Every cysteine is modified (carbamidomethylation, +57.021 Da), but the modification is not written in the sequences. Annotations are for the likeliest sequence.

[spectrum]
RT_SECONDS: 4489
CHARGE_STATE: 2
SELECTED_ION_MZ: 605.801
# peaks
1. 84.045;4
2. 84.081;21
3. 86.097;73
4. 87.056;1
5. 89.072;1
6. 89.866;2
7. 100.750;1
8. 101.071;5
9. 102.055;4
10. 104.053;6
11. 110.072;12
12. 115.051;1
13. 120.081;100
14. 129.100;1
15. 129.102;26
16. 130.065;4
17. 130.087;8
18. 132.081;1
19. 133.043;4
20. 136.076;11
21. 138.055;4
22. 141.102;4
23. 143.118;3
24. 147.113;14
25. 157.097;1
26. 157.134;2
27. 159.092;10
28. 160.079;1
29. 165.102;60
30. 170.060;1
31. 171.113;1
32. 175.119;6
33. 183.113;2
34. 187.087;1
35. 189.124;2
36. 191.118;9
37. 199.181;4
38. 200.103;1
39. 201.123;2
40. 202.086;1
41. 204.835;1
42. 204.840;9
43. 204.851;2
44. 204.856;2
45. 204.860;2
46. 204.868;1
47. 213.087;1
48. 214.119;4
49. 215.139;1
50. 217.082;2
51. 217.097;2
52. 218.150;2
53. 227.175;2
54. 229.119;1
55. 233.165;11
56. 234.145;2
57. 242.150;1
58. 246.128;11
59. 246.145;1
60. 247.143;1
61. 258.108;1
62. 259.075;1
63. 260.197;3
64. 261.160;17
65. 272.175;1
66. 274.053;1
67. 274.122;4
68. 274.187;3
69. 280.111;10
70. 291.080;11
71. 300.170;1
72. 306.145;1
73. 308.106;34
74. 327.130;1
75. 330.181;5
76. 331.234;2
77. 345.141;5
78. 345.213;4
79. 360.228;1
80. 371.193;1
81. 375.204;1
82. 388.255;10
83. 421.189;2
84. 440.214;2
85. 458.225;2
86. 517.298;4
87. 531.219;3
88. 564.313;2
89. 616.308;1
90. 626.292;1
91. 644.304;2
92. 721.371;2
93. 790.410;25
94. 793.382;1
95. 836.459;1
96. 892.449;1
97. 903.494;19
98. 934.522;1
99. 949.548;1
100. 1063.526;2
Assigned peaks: 147.113 = y1 +K, 260.197 = y2 +I, 331.234 = y3 +A, 388.255 = y4 +G, 517.298 = y5 +E, 790.410 = y7 +WS, 903.494 = y8 +I, 1063.526 = y9 +C, 308.106 = b2 +FC, 421.189 = b3 +I, 129.102 = y1-H2O, 130.087 = y1-NH3, 280.111 = a2, 217.082 = SE internal, 242.150 = GAI internal, 246.128 = CI-CO internal, 258.108 = EGA internal, 272.175 = IW-CO internal, 274.122 = CI internal, 300.170 = IW internal, 345.141 = SEGA internal, 371.193 = EGAI internal, 84.045 = imm(E-H2O), 84.081 = imm(K-NH3), 86.097 = imm(L/I), 102.055 = imm(E), 120.081 = imm(F), 133.043 = imm(C(cam)), 159.092 = imm(W)
Possible identities:
1. FCIWSEGAIK (99%)
Cleavages seen: 8 of 9
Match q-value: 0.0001
Order not fixed by the main ion series: W4-S5

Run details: The proteins had been digested by trypsin. Analysis was carried out on Q Exactive.